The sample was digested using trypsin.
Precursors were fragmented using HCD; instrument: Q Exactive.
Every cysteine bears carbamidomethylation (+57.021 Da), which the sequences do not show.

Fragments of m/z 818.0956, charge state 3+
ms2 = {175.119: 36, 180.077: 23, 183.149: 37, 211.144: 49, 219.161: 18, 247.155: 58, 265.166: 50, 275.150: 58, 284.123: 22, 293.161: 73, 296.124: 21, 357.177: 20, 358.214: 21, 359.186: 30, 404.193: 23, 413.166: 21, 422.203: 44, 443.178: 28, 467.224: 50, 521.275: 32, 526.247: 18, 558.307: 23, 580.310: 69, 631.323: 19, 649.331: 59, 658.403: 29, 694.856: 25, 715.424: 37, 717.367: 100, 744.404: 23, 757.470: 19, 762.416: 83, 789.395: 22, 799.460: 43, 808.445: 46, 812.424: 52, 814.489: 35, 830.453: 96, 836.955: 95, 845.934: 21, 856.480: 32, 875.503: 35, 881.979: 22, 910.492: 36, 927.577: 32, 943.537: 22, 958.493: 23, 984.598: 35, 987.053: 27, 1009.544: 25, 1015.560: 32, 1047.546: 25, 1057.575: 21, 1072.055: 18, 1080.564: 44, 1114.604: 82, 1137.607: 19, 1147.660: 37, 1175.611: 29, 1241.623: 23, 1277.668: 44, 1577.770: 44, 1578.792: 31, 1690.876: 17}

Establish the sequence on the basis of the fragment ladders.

The precursor, m/z 818.0956 with charge state 3+, has neutral mass 2451.265 Da.

y ions read from the C-terminal end; the starting point is water plus a proton (19.018):
y1 175.119: +156.101 = R
y3 467.224: +292.105 = tentatively E + Y, order unknown
y4 580.310: +113.086 = L/I
y5 717.367: +137.057 = H
y6 830.453: +113.086 = L/I
y7 943.537: +113.084 = L/I
y8 1057.575: +114.038 = N
y9 1114.604: +57.029 = G
y10 1277.668: +163.064 = Y
y? 1577.770: +300.102 = unidentified residues
Remaining mass between the last y ion and MH+: 874.50 = unidentified residues

For the b series, read from the N-terminus and start from a proton (1.007):
b1 180.077: +179.070 = H with the terminal +42.01
b2 293.161: +113.084 = L/I
b3 422.203: +129.042 = E
b4 521.275: +99.072 = V
b5 649.331: +128.056 = Q
b6 762.416: +113.085 = L/I
b7 875.503: +113.087 = L/I
b9 1047.546: +172.043 = tentatively D + G, order unknown
b10 1175.611: +128.065 = Q

Partial sequence: (+42.01)-HLEVQLL[172.043 Da]QYGNLLHL[292.105 Da]R. Any L could be I.

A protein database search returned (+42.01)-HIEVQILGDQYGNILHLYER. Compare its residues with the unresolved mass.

- GD: calculated 172.048, observed 172.043
- YE: calculated 292.106, observed 292.105
Total: 2451.255 Da calculated, 2451.265 Da from the precursor.

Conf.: 85%
Peak assignments:
m/z 175.119: y1
m/z 180.077: b1
m/z 265.166: a2
m/z 275.150: b2-H2O
m/z 293.161: b2
m/z 357.177: internal-EVQ
m/z 359.186: y5++
m/z 404.193: b3-H2O
m/z 422.203: b3
m/z 467.224: y3
m/z 521.275: b4
m/z 580.310: y4
m/z 631.323: b5-H2O
m/z 649.331: b5
m/z 694.856: y11-NH3++
m/z 717.367: y5
m/z 744.404: b6-H2O
m/z 762.416: b6
m/z 789.395: y13++
m/z 812.424: parent-NH3+++
m/z 830.453: y6
m/z 845.934: y14++
m/z 875.503: b7
m/z 943.537: y7
m/z 1047.546: b9
m/z 1057.575: y8
m/z 1072.055: y18-NH3++
m/z 1080.564: y18++
m/z 1114.604: y9
m/z 1175.611: b10
m/z 1277.668: y10
m/z 1577.770: y13
m/z 1690.876: y14